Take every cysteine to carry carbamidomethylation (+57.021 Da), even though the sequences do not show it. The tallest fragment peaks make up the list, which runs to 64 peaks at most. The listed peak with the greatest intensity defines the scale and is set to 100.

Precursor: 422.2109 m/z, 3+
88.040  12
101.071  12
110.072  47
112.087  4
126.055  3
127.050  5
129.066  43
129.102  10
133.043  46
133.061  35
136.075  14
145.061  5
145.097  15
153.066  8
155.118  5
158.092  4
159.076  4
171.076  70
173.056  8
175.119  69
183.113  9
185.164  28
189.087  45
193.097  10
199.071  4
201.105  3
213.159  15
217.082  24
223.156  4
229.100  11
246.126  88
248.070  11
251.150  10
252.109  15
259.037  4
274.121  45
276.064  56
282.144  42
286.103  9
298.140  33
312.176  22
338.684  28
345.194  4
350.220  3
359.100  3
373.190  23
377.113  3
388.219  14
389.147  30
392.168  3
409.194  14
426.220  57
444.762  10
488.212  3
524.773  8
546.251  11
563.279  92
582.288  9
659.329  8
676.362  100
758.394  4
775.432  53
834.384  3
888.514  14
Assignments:
- y1, 175.119
- y2, 312.176
- y3, 426.220
- y4, 563.279
- y4 2+, 282.144
- y5, 676.362
- y5 2+, 338.684
- y6, 775.432
- y6 2+, 388.219
- y7, 888.514
- y7 2+, 444.762
- y8 2+, 524.773
- y9 2+, 582.288
- b2, 217.082
- b3, 377.113
- y1-NH3, 158.092
- y3-NH3, 409.194
- y4-NH3, 546.251
- b2-H2O, 199.071
- b3-H2O, 359.100
- a2, 189.087
- internal-LV-CO, 185.164
- internal-LV, 213.159
- internal-LH-CO, 223.156
- internal-CL-CO, 246.126
- internal-DC-CO, 248.070
- internal-LH, 251.150
- internal-HN, 252.109
- internal-CL, 274.121
- internal-DC, 276.064
- internal-VLH, 350.220
- internal-CLV, 373.190
- internal-DCL, 389.147
- imm D, 88.040
- imm H, 110.072
- imm R-NH3, 112.087
- imm C(cam), 133.043
Putative peptide: TDCLVLHNHR [near certain, 99%]
Modified residues: only the fixed ones
Elemental formula: C52H85N19O16S
Calculated monoisotopic mass: 1263.6142 Da
Explained intensity: 76%
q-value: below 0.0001
Stretches of unproven order: none

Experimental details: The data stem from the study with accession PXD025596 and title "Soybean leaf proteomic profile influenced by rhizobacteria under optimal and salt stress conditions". Sample from Glycine max. Sample details: material: leaf; setting: growth chamber, vermiculite; time: 28 days after planting. The enzyme used for digestion was trypsin. The mass spectrometer used for acquisition was Q Exactive HF.